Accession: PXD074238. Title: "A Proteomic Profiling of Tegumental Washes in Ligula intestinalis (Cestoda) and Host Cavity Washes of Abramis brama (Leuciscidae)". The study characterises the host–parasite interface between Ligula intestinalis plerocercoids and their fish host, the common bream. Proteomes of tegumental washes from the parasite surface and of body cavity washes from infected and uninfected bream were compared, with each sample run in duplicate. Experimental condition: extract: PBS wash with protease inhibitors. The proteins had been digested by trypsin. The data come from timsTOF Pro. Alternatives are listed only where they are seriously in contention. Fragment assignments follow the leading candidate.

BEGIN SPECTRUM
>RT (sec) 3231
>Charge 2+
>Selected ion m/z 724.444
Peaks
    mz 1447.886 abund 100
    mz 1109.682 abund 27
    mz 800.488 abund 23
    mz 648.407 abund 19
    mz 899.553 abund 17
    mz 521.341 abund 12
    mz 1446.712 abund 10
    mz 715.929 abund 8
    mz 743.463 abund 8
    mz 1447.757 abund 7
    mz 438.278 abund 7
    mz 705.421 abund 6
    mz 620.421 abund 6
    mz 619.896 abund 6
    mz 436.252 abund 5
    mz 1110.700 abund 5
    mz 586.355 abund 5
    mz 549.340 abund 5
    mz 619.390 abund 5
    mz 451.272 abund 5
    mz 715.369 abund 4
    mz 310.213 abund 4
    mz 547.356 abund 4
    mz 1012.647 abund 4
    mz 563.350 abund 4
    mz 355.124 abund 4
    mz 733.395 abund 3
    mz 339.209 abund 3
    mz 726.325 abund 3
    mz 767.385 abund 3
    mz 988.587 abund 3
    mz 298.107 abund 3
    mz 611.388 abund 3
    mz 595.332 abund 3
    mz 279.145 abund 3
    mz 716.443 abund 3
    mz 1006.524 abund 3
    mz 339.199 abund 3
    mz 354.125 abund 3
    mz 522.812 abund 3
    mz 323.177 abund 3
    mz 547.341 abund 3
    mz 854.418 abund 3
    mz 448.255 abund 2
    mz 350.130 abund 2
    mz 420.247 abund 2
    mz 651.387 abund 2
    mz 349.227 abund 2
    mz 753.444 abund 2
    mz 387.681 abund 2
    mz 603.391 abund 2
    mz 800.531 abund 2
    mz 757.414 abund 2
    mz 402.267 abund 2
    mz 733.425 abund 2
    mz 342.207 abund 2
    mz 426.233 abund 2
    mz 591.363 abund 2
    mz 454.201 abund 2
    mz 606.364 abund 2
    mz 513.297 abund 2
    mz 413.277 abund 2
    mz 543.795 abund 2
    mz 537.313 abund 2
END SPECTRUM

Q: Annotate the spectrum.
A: y5 (547.341); y7 +PV (743.463); y8 +G (800.488); y9 +V (899.553); y10 +L (1012.647); y11 +P (1109.682); y12^2 +K (619.390); b3 +[-17.0265]-QVK (339.199); b4 +P (436.252); b5 +L (549.340); b6 +V (648.407); b7 +G (705.421); b9^2 +PV (451.272); b10 +S (988.587); b13^2 +TVL (651.387); a5 (521.341); p-NH3^2 (715.929); p (1447.886); int PLVGPV (563.350); y12^2 isotope (619.896)

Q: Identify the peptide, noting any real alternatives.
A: [-17.0265]-QVKPLVGPVSTVLK
Probability: 99%

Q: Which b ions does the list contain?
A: b3, b4, b5, b6, b7, b9, b10 and b13.